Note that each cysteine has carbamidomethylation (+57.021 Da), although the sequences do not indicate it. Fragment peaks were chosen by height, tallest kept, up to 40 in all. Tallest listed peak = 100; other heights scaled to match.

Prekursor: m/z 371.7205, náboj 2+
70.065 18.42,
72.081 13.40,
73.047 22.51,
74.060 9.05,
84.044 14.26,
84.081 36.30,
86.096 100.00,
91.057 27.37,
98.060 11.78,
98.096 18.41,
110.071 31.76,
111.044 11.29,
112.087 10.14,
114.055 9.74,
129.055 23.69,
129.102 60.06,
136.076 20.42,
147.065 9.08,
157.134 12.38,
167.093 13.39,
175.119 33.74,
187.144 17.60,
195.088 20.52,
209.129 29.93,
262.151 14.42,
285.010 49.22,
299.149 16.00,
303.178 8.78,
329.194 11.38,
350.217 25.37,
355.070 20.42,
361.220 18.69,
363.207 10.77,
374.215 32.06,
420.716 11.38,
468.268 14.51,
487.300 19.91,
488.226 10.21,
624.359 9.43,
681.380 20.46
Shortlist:
  (+42.01)-GRIAAGR (prob. 99%)
PTMs: acetylation on the N-terminus
Chemical formula: C30H55N13O9
Calculated monoisotopic mass: 741.4246 Da
Error: +2.5 ppm
Matched intensity: 25%
Bonds covered: 4 of 6
Order taken from the database: G1-R2, A5-G6
What each peak is:
Imm-L/I 86.10
Imm-R-NH3 112.09
y1 175.12
y3 303.18
p-NH3^2 363.21
y4 374.22
y5 487.30

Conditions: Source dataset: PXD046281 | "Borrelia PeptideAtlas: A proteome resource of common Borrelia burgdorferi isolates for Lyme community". Sample from Borreliella burgdorferi. Recorded for this sample: run type: fraction series; strain: B31-5A4; extract: total proteome, high pH reversed-phase fractionation; fraction: fraction 2.